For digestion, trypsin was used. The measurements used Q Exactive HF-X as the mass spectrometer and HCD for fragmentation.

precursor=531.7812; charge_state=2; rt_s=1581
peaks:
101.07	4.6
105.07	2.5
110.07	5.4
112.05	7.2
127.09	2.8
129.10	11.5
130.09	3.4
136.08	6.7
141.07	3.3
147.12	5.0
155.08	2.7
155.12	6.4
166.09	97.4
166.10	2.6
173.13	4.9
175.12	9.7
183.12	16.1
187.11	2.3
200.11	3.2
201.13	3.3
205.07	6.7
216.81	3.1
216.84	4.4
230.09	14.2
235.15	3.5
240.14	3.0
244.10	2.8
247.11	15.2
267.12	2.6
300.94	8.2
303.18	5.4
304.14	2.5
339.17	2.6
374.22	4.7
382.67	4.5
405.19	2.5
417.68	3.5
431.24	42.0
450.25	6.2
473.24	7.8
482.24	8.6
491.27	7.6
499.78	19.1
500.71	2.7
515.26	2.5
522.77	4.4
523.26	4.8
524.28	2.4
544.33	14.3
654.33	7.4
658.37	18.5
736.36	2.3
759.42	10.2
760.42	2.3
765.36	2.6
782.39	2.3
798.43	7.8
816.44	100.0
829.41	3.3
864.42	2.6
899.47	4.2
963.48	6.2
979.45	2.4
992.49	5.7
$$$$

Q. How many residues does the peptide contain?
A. Residue count: 10.

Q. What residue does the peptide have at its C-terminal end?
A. Arginine (R).

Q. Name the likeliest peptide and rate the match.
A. VM[+15.9949]GTNLGAQR
Match confidence: 99%

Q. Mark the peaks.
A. y_8+ = 816.44, y_4+ = 431.24, p-CH4SO++ = 499.78, y_6+ = 658.37, b_2-CH4SO+ = 183.12, b_2+ = 247.11, y_5+ = 544.33, y_7+ = 759.42, y_1+ = 175.12, y_9++ = 482.24, y_8-H2O+ = 798.43, y_9-H2O++ = 473.24, internal M[+15.9949]G = 205.07, y_9+ = 963.48, y_9-CH4SO++ = 450.25, y_2+ = 303.18, p-NH3++ = 523.26, y_3+ = 374.22, Q immonium = 101.07, internal AQ = 200.11, b_3-CH4SO+ = 240.14, b_3+ = 304.14, b_4+ = 405.19

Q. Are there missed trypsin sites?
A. Missed sites: 0.

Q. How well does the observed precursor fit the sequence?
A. That is an error of +17.9 ppm, since the calculated m/z is 531.7717.